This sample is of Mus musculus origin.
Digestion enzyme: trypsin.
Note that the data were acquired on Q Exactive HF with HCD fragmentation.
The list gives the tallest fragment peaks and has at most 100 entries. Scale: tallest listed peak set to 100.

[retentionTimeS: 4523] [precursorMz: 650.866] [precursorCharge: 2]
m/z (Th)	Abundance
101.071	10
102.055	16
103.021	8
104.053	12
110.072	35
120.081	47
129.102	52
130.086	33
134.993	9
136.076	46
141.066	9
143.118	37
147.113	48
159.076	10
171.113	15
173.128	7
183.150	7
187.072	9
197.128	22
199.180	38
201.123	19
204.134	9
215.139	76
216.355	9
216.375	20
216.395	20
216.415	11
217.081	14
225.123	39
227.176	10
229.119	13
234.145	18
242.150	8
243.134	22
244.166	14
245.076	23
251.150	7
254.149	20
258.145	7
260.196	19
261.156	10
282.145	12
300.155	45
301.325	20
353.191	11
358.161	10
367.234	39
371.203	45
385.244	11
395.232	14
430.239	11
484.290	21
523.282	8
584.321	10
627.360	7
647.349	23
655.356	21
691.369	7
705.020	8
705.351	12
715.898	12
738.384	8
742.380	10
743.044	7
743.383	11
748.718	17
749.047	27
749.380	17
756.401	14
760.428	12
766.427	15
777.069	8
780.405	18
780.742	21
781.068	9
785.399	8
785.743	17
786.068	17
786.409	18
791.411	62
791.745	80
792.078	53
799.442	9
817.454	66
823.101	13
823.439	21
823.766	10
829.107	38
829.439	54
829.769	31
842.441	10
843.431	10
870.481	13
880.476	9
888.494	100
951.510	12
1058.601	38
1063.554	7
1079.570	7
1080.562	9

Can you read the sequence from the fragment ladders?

From precursor m/z 650.866 and charge 2+, the neutral mass comes to 1299.717 Da.

y ladder (C-terminus first), start = water + proton (19.018):
y1 147.113: +128.095 = K
y2 234.145: +87.032 = S
y3 371.203: +137.058 = H
y4 484.290: +113.087 = L/I
y5 647.349: +163.059 = Y
y6 760.428: +113.079 = L/I
y ion 888.494: +128.066 = a gap that may be Q, or A + G (this step gives no order)
y ion 1058.601: +170.107 = a gap that may be A + V, or G + L/I (this step gives no order)
Beyond the last y ion, up to the whole peptide (MH+): 242.12 = a gap that may be E + L/I, or K + N (this step gives no order)

b series from the N-terminal end, starting value H+ (1.007):
b2 243.134: +242.127 = a gap that may be E + L/I, or K + N (this step gives no order)
b3 300.155: +57.021 = G
b ion 817.454: +517.299 = an unassigned stretch

The complement of y 888.494 lies 113.08 from b 300.155: L/I

That gives [gap 242.127]GL[gap 128.066]LYLHSK; these steps do not settle the rest. Any L could be I.

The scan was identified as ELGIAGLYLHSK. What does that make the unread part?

242.127 Da is EL, whose residues add up to 242.127.
128.066 Da is AG, whose residues add up to 128.059.
The whole peptide comes to 1299.719 Da, against 1299.717 measured.

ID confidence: confident, 99%
Assigned peaks:
y1+ +K	147.113
y2+ +S	234.145
y3+ +H	371.203
y4+ +L	484.290
y5+ +Y	647.349
y6+ +L	760.428
y8+ +AG	888.494
y10+ +GI	1058.601
b2+ +EL	243.134
b3+ +G	300.155
b8+	817.454
y1-H2O+	129.102
y1-NH3+	130.086
y3-H2O+	353.191
y8-H2O+	870.481
b2-H2O+	225.123
b3-H2O+	282.145
b4-H2O+	395.232
b6-H2O+	523.282
b8-H2O+	799.442
a1+	102.055
a2+	215.139
int(GIA)	242.150
imm. H	110.072
imm. Y	136.076